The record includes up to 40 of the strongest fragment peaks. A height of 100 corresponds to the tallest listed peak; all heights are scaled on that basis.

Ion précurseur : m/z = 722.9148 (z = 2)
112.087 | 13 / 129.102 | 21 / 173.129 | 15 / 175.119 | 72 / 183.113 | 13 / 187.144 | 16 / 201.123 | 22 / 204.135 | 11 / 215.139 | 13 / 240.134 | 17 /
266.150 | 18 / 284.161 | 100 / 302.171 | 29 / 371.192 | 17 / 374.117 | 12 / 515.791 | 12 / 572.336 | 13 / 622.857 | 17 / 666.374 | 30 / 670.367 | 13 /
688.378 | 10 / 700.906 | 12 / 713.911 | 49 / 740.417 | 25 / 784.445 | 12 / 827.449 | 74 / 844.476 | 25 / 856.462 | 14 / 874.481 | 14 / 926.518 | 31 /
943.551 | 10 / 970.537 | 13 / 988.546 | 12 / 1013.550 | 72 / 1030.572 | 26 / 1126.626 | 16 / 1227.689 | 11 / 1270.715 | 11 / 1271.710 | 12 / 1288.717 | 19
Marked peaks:
284.16,b3-H2O
827.45,y7-NH3
175.12,y1
1013.55,y9-NH3
713.91,parent-H2O++
926.52,y8-NH3
666.37,y12++
302.17,b3
1030.57,y9
844.48,y7
740.42,y6-NH3
201.12,b2
622.86,y11++
187.14,int. TL-CO
1126.63,y10-NH3
173.13,a2
183.11,b2-H2O
215.14,int. TL
112.09,imm R-NH3
572.34,y10++
515.79,y9++
1271.71,b12 isotope
1270.72,b12
1227.69,y11-NH3
943.55,y8
Ranking:
- LSTLSVSGQQLRR, 0.99
Mods: none | Molecular formula: C60H109N21O20 | Mass error: -0.5 ppm | Bonds covered: 7 of 12 | Order not shown by the fragments: S7-R12

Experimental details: Ion dissociation was performed by HCD. These are synthetic peptides, not a digest.